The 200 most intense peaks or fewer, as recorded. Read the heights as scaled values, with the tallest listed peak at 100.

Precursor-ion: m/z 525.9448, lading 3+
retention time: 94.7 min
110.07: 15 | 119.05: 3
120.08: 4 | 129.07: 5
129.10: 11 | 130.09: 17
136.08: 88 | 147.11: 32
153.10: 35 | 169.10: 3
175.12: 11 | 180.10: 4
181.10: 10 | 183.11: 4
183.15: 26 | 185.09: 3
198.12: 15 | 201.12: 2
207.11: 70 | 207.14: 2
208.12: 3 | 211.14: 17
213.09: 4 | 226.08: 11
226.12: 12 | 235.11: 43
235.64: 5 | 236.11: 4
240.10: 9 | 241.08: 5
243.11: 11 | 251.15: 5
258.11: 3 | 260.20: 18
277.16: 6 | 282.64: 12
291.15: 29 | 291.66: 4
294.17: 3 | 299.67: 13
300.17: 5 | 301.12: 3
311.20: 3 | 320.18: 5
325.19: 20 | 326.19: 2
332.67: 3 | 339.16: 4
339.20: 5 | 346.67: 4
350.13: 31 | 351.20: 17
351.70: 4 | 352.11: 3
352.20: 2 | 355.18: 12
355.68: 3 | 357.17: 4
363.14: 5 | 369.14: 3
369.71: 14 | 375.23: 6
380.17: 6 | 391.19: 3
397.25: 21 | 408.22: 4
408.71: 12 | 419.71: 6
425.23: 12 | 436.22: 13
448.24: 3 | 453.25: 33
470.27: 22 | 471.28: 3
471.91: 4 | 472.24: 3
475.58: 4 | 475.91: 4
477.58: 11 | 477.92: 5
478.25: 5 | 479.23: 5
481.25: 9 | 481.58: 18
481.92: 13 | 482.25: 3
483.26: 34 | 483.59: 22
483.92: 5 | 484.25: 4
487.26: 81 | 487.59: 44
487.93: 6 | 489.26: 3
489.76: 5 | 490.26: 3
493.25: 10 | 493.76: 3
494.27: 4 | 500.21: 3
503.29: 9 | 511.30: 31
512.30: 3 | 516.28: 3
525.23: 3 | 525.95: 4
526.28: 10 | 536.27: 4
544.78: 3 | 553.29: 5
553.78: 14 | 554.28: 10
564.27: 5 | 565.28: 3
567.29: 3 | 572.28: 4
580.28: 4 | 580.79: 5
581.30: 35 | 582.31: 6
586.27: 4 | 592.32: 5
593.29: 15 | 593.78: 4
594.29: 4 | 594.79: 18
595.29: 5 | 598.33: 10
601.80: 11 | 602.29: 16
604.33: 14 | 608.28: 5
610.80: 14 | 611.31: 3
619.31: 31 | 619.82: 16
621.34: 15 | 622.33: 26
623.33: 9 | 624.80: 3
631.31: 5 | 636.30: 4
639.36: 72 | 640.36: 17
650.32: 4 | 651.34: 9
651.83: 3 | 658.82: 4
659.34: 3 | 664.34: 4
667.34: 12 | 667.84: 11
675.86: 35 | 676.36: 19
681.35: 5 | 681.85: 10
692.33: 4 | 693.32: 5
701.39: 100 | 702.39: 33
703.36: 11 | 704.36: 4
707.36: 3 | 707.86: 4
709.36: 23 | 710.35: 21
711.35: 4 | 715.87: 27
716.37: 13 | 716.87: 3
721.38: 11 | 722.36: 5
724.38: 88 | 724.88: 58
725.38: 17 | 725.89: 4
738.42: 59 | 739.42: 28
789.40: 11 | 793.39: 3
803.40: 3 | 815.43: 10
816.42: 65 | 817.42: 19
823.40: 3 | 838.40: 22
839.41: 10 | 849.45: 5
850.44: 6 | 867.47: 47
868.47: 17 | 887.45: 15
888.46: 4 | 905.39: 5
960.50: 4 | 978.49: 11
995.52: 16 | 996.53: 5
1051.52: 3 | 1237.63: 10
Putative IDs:
#1 [Carbamidomethyl]-APLNQQEVQNHIK (0.85)
Formula: C67H110N22O22
Share of listed intensity explained: 49%
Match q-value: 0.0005
Peak labels:
- y1, 147.11
- y2, 260.20
- y3, 397.25
- y4, 511.30
- y5, 639.36
- y5^2, 320.18
- y6, 738.42
- y6^2, 369.71
- y7, 867.47
- y8, 995.52
- y10, 1237.63
- y10^2, 619.31
- y11^2, 675.86
- y12^2, 724.38
- y12^3, 483.26
- b1, 129.07
- b2, 226.12
- b3, 339.20
- b4, 453.25
- b5, 581.30
- b6, 709.36
- b7, 838.40
- b11^2, 658.82
- y1-H2O, 129.10
- y1-NH3, 130.09
- y4-NH3, 494.27
- y5-NH3, 622.33
- y7-H2O, 849.45
- y7-NH3, 850.44
- y7-H2O^2, 425.23
- y8-NH3, 978.49
- y8-H2O^2, 489.26
- y8-NH3^2, 489.76
- y9-H2O^2, 553.29
- y9-NH3^2, 553.78
- y10-NH3^2, 610.80
- y11-NH3^2, 667.34
- y12-NH3^2, 715.87
- b4-NH3, 436.22
- b5-NH3, 564.27
- b6-NH3, 692.33
- a2, 198.12
- a3, 311.20
- p^3, 525.95
- int. PL-CO, 183.15
- int. PL, 211.14
- int. QE-H2O, 240.10
- int. NQ, 243.11
- int. HI, 251.15
- int. QE, 258.11
- int. PLN, 325.19
- int. QNH, 380.17
- int. VQNH, 479.23
- int. LNQQ, 484.25
- int. NQQE, 500.21
- int. PLNQQE, 710.35
- imm. H, 110.07
- int. PLN isotope, 326.19
- y12^3 isotope, 483.59
- y8-NH3^2 isotope, 490.26
- y4 isotope, 512.30
- y9-NH3^2 isotope, 554.28
- b5-NH3 isotope, 565.28
- b5 isotope, 582.31
- y10-NH3^2 isotope, 611.31
- y10^2 isotope, 619.82
- y5-NH3 isotope, 623.33
- y5 isotope, 640.36
- y11-NH3^2 isotope, 667.84
- y11^2 isotope, 676.36
- int. PLNQQE isotope, 711.35
- y12^2 isotope, 724.88
- y12^2 2nd isotope, 725.38
- y12^2 3rd isotope, 725.89
- y6 isotope, 739.42
- b7 isotope, 839.41
- y7 isotope, 868.47
- y8 isotope, 996.53

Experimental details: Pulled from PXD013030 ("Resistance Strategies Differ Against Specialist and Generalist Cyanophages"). Conditions of this sample: organism: Synechococcus; treatment: cyanophage infection. Enzyme: trypsin. The mass spectrometer used was Q Exactive, with HCD as the fragmentation method.